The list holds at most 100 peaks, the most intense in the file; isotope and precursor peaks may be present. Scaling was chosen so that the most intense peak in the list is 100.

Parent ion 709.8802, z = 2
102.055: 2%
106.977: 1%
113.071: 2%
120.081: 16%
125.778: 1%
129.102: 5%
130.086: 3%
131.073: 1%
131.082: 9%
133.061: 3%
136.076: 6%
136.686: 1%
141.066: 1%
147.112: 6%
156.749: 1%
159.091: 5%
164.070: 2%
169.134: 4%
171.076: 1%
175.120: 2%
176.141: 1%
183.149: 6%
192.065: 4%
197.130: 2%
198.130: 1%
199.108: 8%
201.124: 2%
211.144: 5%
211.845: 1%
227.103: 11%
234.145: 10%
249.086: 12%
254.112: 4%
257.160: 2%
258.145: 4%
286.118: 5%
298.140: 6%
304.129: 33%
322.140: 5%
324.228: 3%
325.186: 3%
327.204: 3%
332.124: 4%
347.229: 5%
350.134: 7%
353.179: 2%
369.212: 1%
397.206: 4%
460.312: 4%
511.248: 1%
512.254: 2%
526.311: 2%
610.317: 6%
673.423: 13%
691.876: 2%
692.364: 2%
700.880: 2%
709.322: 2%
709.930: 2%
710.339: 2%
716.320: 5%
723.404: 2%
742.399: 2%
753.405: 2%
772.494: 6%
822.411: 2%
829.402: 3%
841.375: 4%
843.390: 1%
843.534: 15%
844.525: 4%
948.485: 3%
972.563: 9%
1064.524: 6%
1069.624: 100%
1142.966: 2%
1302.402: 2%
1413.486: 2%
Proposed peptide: (+27.99)-YGTPEAVNVLLSK
Match probability: 85%
Could also be: another sequence or form (confidence 15%)
Error: +0.4 ppm
Cleavages seen: 11 of 12
Protein match: Ankyrin (Fjoh_4067, A5FCJ6)
Location: 337-349
Order not shown by the fragments: N8-V9
Marked peaks:
- 102.055: immonium E
- 129.102: y1-H2O
- 130.086: y1-NH3
- 136.076: immonium Y
- 147.112: y1
- 164.070: a1
- 192.065: b1
- 199.108: internal TP
- 201.124: internal LS
- 227.103: internal PE
- 234.145: y2
- 249.086: b2
- 298.140: internal PEA
- 322.140: a3
- 327.204: internal NVL
- 332.124: b3-H2O
- 347.229: y3
- 350.134: b3
- 397.206: internal PEAV
- 460.312: y4
- 511.248: internal PEAVN
- 526.311: y10-H2O 2+
- 610.317: internal PEAVNV
- 673.423: y6
- 700.880: p-H2O 2+
- 772.494: y7
- 843.534: y8
- 972.563: y9
- 1069.624: y10

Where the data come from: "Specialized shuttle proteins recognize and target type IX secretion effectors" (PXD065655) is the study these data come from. In terms of species, the sample is from Flavobacterium johnsoniae. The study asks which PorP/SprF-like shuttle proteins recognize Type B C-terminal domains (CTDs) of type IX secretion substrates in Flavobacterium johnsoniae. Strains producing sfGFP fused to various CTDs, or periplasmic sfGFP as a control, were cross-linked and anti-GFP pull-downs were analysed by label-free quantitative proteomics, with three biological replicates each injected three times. Experimental condition: strain: CJ1827 (streptomycin-resistant derivative of ATCC 17061); material: cell lysate; medium: Casitone Yeast Extract (CYE); extract: anti-GFP co-immunoprecipitation after DSSO cross-linking. Digestion of the proteins employed trypsin. Spectrometer: Q Exactive Plus. Fragment m/z values are singly charged equivalents where a charge could be assigned, and as recorded otherwise.